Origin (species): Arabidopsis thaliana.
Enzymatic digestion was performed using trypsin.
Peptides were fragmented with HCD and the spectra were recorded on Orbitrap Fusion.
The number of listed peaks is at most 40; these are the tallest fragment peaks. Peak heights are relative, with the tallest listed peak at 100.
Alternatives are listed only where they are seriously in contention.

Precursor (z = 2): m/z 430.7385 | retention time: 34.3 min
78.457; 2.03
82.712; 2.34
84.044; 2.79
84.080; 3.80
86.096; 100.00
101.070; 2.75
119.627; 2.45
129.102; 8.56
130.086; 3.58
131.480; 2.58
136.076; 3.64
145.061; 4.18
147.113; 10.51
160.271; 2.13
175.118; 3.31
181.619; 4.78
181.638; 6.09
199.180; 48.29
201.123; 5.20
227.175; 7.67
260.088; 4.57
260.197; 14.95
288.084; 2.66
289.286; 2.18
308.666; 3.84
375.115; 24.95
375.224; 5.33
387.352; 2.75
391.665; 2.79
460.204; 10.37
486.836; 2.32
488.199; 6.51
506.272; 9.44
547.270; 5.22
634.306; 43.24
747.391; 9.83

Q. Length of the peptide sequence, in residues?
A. A total of 8 residues.

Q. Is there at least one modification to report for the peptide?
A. Negative.

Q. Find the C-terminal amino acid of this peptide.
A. K = lysine.

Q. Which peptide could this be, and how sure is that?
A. LLSGDDIK, 0.99

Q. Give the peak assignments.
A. {"86.10": "imm. L/I", "199.18": "a2", "634.31": "y6", "375.12": "internal-SGDD", "260.20": "y2", "147.11": "y1", "747.39": "y7", "129.10": "y1-H2O", "227.18": "b2", "375.22": "y3", "547.27": "y5", "201.12": "internal-LS", "260.09": "internal-SGD", "145.06": "internal-SG", "84.08": "imm. K-NH3", "130.09": "y1-NH3", "288.08": "internal-GDD"}

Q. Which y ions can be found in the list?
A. y1, y2, y3, y5, y6 and y7.

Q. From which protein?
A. ARM repeat superfamily protein (At2g26780, F4IVJ8), residues 803 to 810 (other genes whose proteins hold it: 5).

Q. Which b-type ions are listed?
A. b2.